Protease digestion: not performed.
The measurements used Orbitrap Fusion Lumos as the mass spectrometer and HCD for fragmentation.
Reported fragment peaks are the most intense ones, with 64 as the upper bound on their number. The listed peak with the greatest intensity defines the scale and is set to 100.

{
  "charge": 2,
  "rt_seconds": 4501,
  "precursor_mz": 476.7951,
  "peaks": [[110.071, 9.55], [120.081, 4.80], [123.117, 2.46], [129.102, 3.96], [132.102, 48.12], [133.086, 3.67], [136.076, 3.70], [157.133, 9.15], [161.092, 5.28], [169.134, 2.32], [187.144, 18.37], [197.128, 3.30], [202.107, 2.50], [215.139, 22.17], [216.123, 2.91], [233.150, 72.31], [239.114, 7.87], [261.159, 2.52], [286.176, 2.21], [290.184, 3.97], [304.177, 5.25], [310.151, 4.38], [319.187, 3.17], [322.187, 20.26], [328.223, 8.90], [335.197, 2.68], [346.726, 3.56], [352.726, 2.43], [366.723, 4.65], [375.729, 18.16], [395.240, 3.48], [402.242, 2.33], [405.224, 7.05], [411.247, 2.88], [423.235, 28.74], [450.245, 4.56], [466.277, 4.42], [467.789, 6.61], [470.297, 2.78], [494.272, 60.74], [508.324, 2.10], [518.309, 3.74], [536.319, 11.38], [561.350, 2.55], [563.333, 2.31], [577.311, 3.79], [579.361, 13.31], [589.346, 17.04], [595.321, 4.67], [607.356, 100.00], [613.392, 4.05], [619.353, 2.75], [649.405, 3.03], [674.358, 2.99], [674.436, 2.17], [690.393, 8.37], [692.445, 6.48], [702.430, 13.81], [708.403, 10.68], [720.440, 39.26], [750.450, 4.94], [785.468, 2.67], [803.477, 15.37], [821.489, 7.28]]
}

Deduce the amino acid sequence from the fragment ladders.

From precursor m/z 476.7951 and charge 2+, the neutral mass comes to 951.576 Da.

From a start of one proton (1.007), the b ions read from the N-terminal end:
b? 322.187: +321.180 = a stretch of undetermined residues
b? 423.235: +101.048 = T
b? 494.272: +71.037 = A
b? 607.356: +113.084 = L/I
b? 720.440: +113.084 = L/I
b? 821.489: +101.049 = T
Subtracting water and the last b ion from MH+: 113.08 = L/I

These steps get as far as <321.180>TALLTL, leaving the gaps open. Each L may be isoleucine.

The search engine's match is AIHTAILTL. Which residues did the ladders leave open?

- AIH: calculated 321.180, observed 321.180
Total: 951.575 Da calculated, 951.576 Da from the precursor.

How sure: 99%
Annotation: 132.102 y1, 233.150 y2, 322.187 b3, 423.235 b4, 494.272 b5, 607.356 b6, 720.440 b7, 821.489 b8, 411.247 b8 2+, 215.139 y2-H2O, 328.223 y3-H2O, 613.392 y6-H2O, 750.450 y7-H2O, 375.729 y7-H2O 2+, 405.224 b4-H2O, 589.346 b6-H2O, 702.430 b7-H2O, 803.477 b8-H2O, 402.242 b8-H2O 2+, 157.133 a2, 395.240 a4, 466.277 a5, 579.361 a6, 692.445 a7, 467.789 prec-H2O 2+, 239.114 HT internal, 286.176 TAI internal, 310.151 HTA internal, 110.071 imm(H)